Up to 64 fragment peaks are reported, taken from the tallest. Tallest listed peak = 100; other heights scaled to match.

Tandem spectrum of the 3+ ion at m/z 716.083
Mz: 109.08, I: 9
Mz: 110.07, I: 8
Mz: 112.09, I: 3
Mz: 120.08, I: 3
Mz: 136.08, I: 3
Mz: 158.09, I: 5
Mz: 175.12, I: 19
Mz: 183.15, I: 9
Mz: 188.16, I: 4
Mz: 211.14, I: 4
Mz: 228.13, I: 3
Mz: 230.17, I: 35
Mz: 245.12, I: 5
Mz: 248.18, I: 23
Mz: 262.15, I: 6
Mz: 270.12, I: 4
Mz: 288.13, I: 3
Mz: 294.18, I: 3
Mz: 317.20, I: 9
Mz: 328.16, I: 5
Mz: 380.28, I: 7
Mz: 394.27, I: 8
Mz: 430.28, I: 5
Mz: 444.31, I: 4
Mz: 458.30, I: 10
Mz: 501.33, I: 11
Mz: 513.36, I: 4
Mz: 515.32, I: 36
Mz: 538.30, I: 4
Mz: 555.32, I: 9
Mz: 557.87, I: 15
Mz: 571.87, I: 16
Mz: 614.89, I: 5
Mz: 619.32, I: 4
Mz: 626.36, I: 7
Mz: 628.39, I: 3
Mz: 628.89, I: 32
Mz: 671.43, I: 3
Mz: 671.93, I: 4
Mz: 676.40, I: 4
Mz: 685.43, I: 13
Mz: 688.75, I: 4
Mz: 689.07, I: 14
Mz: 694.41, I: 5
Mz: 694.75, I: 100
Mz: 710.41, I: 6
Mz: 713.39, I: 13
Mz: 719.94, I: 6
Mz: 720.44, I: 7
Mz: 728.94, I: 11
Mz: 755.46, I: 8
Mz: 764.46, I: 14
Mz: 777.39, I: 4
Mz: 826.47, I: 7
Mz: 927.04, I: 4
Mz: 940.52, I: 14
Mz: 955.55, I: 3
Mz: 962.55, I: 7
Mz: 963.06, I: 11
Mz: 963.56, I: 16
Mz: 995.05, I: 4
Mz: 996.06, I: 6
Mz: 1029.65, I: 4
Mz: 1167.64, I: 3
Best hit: [TMT6plex]-SLK[TMT6plex]QNINLSAPIM[Oxidation]SR (99%)
Molecular formula: C87[13C]8H166N24[15N]2O27S; Calculated monoisotopic mass: 2145.2346 Da; Bonds covered: 12 of 14; Protein match: DNA replication licensing factor MCM6 (Mcm6, P97311); Observed mass: 2145.227 Da
Labelled peaks:
ion	m/z
imm. R-17	112.09
y1-17	158.09
y1	175.12
tag ion	230.17
y2-17	245.12
y2	262.15
b1	317.20
b3(2+)	394.27
b2	430.28
b4(2+)	458.30
b5(2+)	515.32
y5-64	555.32
b6(2+)	571.87
y5	619.32
y6-64	626.36
b7(2+)	628.89
b8(2+)	685.43
prec-64(3+)	694.75
prec-17(3+)	710.41
y7-64	713.39
b9-18(2+)	719.94
b9-17(2+)	720.44
b9(2+)	728.94
b10-18(2+)	755.46
b10(2+)	764.46
y7	777.39
y8-64	826.47
y9-64	940.52
b5	1029.65
y11-64	1167.64

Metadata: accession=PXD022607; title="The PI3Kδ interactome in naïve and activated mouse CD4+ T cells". Biological source: Mus musculus. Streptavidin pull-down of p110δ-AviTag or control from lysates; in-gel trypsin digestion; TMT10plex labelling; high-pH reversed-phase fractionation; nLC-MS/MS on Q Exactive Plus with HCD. Enzymatic digestion was performed using trypsin. The fragmentation method was HCD, and the measurements were made on Q Exactive Plus.